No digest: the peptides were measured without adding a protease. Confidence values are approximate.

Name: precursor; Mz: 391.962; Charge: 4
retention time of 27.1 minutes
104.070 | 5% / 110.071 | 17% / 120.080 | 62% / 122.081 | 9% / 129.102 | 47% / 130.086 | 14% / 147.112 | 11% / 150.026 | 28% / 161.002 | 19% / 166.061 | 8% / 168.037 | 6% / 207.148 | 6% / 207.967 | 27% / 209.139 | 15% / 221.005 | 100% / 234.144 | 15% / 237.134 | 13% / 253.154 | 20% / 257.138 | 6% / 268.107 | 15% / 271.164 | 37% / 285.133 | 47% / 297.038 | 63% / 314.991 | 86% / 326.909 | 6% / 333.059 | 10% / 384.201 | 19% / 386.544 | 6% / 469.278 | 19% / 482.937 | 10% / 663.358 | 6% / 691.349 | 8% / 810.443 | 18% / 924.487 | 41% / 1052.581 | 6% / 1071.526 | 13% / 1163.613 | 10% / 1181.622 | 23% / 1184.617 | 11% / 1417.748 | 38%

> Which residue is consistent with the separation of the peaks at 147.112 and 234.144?
The residue matching the gap of 87.032 is serine (S), residue mass 87.032.

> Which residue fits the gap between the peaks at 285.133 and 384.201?
The residue matching the gap of 99.068 is valine (V), residue mass 99.068.

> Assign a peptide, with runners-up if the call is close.
FHVEKNGRYSISK
Confidence in the match: very strong

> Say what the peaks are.
imm(H) 110.071
imm(F) 120.080
y(1)-18 129.102
y(1)-17 130.086
y(1) 147.112
y(2) 234.144
a(2) 257.138
b(2) 285.133
b(3) 384.201
y(7) 810.443
y(8) 924.487
y(9) 1052.581
y(10)-18 1163.613
y(10) 1181.622
y(12) 1417.748

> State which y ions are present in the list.
y1, y2, y7, y8, y9, y10 and y12.